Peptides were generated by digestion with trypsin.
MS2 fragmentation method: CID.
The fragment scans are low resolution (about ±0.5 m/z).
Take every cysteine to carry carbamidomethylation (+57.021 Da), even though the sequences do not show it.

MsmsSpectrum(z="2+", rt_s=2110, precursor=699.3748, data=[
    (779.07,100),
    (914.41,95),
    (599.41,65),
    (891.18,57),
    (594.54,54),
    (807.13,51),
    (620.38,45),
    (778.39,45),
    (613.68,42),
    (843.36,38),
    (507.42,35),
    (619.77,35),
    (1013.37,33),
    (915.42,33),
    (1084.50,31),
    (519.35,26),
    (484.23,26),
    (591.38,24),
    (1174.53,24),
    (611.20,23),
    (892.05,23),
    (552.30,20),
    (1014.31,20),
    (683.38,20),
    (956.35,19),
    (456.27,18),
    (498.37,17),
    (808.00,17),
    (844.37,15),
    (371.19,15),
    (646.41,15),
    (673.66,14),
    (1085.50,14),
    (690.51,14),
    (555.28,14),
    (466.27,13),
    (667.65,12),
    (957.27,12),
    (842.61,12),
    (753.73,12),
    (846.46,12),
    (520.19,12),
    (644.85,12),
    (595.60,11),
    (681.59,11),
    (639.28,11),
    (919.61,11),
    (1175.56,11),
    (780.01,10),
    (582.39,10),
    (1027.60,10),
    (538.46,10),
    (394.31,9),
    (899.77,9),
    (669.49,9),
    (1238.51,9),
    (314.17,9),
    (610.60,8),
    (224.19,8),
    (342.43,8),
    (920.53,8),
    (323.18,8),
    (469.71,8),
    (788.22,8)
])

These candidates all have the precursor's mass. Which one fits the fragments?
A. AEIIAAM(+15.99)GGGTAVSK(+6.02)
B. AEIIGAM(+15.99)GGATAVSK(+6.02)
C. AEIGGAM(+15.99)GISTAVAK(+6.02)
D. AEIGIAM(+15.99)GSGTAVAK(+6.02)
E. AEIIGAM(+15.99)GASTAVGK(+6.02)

Candidate D. The b and y ion matches total 4 for A, 9 for B, 12 for C, 16 for D and 8 for E.

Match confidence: secure, 99%
Ion assignments:
y2 224.19
y3 323.18
y4 394.31
y6 552.30
y7 639.28
y9 843.36
y10 914.41
y11 1027.60
y12 1084.50
y13++ 599.41
b3 314.17
b4 371.19
b5 484.23
b6 555.28
b9 846.46
b13 1174.53
b5-H2O 466.27
a5 456.27
precursor-H2O++ 690.51
y9 isotope 844.37
y10 isotope 915.42
y12 isotope 1085.50
b13 isotope 1175.56